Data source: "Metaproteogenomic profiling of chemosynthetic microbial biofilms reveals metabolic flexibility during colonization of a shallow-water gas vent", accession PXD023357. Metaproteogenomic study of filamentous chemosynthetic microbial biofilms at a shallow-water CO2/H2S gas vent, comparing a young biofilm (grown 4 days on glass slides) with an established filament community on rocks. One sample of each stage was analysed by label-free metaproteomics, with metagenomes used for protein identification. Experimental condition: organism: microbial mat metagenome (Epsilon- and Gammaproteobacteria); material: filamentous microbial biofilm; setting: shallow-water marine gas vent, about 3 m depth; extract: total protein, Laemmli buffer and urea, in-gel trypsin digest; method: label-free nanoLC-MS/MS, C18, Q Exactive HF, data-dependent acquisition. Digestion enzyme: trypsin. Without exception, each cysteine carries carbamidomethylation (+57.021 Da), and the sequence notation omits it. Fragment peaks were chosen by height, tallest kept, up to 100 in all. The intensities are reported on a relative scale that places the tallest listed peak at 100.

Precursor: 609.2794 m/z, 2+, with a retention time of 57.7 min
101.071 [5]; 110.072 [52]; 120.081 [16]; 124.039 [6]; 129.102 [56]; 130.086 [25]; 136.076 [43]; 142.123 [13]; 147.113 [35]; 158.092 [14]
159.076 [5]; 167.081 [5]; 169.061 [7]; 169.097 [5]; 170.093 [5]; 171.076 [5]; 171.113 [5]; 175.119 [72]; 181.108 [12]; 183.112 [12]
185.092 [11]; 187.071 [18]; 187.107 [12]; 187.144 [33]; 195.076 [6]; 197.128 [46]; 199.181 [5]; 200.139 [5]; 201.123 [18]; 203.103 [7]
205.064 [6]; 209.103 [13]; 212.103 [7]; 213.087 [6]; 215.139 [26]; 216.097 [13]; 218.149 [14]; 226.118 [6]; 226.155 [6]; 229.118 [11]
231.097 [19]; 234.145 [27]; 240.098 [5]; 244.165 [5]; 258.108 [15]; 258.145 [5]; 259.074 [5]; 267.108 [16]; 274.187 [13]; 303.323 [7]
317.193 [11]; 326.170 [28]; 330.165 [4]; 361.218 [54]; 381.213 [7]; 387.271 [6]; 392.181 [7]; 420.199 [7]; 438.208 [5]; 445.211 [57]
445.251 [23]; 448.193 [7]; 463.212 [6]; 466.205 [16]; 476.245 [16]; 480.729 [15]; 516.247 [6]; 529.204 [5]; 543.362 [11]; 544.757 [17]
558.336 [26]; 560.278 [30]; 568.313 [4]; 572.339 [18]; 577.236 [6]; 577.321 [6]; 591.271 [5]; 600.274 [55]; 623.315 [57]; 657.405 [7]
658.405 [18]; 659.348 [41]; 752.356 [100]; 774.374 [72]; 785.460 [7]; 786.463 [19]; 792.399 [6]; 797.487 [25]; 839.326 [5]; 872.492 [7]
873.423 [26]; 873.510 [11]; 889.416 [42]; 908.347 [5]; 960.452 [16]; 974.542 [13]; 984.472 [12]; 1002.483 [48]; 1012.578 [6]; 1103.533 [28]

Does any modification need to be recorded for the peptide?
None.

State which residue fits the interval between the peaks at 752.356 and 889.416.
Between the peaks lies a gap of 137.060, matching histidine (H), for which the residue mass is 137.059.

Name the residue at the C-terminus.
R = arginine.

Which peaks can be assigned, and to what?
y1 at 175.119 | y2 at 274.187 | y3 at 361.218 | y4 at 476.245 | y5 at 623.315 | y6 at 752.356 | y7 at 889.416 | y7++ at 445.211 | y8 at 960.452 | y8++ at 480.729 | y9++ at 516.247 | y10++ at 544.757 | b2 at 187.071 | b3 at 258.108 | b5 at 466.205 | y1-NH3 at 158.092 | b2-H2O at 169.061 | b3-H2O at 240.098 | b5-H2O at 448.193 | b6-H2O at 577.236 | b8-H2O at 839.326 | a2 at 159.076 | a5 at 438.208 | parent-H2O++ at 600.274 | internal-HEFD at 529.204 | immonium H at 110.072 | immonium F at 120.081

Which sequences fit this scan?
EGAAHEFDSVR
Chance of being right: 0.99
Lower-ranked matches: none

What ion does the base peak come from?
Peak at m/z 752.356, assigned y6: the last 6 residues (EFDSVR), charge 1+.

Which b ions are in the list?
b2, b3 and b5.

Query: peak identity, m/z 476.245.
m/z 476.245 is y4: the last 4 residues (DSVR), charge 1+.